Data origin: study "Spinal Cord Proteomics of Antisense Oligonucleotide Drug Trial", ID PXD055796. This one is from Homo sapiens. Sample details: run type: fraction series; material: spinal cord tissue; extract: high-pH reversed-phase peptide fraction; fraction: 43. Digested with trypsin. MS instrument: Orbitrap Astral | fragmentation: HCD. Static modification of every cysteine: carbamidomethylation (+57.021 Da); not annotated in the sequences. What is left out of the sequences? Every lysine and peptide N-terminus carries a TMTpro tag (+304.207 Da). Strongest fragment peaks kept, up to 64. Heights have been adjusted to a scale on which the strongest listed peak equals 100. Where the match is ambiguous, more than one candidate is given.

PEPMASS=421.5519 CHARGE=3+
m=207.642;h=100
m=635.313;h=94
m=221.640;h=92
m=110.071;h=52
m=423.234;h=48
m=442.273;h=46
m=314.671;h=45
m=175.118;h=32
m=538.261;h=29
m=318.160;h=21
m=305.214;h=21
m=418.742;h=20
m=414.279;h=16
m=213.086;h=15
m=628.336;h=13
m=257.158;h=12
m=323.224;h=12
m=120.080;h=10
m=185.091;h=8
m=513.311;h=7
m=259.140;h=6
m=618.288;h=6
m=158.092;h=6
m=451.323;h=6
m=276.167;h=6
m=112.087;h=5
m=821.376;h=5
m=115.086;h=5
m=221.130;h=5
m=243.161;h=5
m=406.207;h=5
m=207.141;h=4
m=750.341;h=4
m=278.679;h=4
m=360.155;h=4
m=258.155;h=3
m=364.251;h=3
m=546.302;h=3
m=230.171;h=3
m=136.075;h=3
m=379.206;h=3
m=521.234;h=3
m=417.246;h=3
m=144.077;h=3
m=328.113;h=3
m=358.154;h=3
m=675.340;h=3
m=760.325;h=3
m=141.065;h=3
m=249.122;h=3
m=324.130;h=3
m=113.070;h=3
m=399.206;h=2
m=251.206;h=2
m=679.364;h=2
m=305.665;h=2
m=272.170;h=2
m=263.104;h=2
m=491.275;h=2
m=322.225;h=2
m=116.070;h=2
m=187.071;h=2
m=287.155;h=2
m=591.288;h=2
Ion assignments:
mz,ion
110.07,imm. H
112.09,imm. R-NH3
120.08,imm. F
158.09,y1-NH3
175.12,y1
185.09,int. DP-CO
187.07,int. AD
213.09,int. DP
221.13,int. FT-CO
221.64,b1 2+
249.12,int. FT
257.16,b2 2+
258.16,y2-H2O
259.14,y2-NH3
263.10,int. DF
276.17,y2
305.21,tag ion
305.67,b3-H2O 2+
314.67,b3 2+
318.16,y5 2+
328.11,int. DPD
360.16,int. PDF
406.21,y3-NH3
414.28,a1
423.23,y3
442.27,b1
513.31,b2
521.23,y4-NH3
538.26,y4
618.29,y5-NH3
628.34,b3
635.31,y5
750.34,y6
821.38,y7
Proposed peptide: HADPDFTR
Confidence in the match: 99%
Other possibilities: n/a
PTMs: only the fixed ones
Calculated monoisotopic mass: 1261.6376 Da
Mass error: -2.9 ppm
Source protein: Inter-alpha-trypsin inhibitor heavy chain H2 (ITIH2, P19823)
Location: 574-581
Organism: Homo sapiens
Neutral mass: 1261.634 Da